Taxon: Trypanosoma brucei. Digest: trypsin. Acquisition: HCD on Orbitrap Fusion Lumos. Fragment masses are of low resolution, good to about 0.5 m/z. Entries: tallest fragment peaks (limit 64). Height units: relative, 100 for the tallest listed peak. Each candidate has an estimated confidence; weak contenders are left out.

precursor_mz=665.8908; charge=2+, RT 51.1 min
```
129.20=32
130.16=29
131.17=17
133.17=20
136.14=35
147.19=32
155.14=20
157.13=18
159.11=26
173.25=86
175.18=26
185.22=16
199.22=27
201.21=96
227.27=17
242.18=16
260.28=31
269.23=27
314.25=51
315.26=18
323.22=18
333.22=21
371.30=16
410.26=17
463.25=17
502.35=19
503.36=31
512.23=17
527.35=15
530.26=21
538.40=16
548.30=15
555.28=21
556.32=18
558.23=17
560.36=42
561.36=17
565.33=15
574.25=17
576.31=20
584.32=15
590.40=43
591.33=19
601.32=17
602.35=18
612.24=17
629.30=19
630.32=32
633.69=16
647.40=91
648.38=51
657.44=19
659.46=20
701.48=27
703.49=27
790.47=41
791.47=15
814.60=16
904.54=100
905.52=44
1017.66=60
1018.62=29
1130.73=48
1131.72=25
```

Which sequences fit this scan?
1. TVLLNSLSAVGTR - confident

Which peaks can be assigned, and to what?
157.13 [y1-H2O] | 173.25 [a2] | 175.18 [y1] | 201.21 [b2] | 314.25 [b3] | 333.22 [y3] | 503.36 [y5] | 590.40 [y6] | 591.33 [y6 isotope] | 703.49 [y7] | 790.47 [y8] | 791.47 [y8 isotope] | 904.54 [y9] | 905.52 [y9 isotope] | 1017.66 [y10] | 1018.62 [y10 isotope] | 1130.73 [y11] | 1131.72 [y11 isotope]